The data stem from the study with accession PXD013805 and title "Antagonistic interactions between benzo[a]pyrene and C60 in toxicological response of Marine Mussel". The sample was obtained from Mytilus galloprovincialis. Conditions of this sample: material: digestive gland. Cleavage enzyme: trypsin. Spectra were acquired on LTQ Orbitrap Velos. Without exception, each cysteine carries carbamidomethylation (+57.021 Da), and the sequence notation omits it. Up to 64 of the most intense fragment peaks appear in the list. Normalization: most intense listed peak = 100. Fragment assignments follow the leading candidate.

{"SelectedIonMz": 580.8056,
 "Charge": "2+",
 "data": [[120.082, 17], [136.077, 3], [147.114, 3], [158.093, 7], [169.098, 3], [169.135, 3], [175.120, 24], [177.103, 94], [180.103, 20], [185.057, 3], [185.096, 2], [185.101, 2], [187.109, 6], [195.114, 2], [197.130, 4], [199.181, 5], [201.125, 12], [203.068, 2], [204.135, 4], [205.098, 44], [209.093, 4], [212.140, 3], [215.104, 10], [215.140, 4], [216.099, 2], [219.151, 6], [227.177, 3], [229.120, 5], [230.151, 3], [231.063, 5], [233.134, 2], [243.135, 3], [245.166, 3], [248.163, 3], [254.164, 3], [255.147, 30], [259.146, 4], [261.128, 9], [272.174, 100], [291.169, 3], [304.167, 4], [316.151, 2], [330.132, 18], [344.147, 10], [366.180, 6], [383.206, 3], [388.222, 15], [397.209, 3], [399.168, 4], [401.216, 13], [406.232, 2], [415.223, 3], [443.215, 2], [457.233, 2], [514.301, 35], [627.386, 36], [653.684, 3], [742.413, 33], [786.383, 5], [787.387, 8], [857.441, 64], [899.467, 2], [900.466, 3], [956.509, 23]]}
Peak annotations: y1 +R at 175.120; y2 +P at 272.174; y3 +E at 401.216; y4 +I at 514.301; y5 +I at 627.386; y6 +D at 742.413; y7 +D at 857.441; y8 +V at 956.509; b2 +GF at 205.098; b3 +V at 304.167; y1-NH3 at 158.093; y2-H2O at 254.164; y2-NH3 at 255.147; y3-H2O at 383.206; a2 at 177.103; int(VD-CO) at 187.109; int(II-CO) at 199.181; int(DI-CO) at 201.125; int(DD-CO) at 203.068; int(VD) at 215.104; int(IE-CO) at 215.140; int(II) at 227.177; int(DI) at 229.120; int(DD) at 231.063; int(IE) at 243.135; int(VDD) at 330.132; int(DDI) at 344.147; int(VDDI) at 443.215; int(DDII) at 457.233; immonium F at 120.082
Candidate: GFVDDIIEPR
Reliability: near certain
PTMs: none
Chemical formula: C52H81N13O17
Calculated monoisotopic mass: 1159.5873 Da
Share of listed intensity explained: 81%
Bonds covered: 8 of 9
Species: Mytilus galloprovincialis
Precursor neutral mass: 1159.597 Da
Stretches of unproven order: G1-F2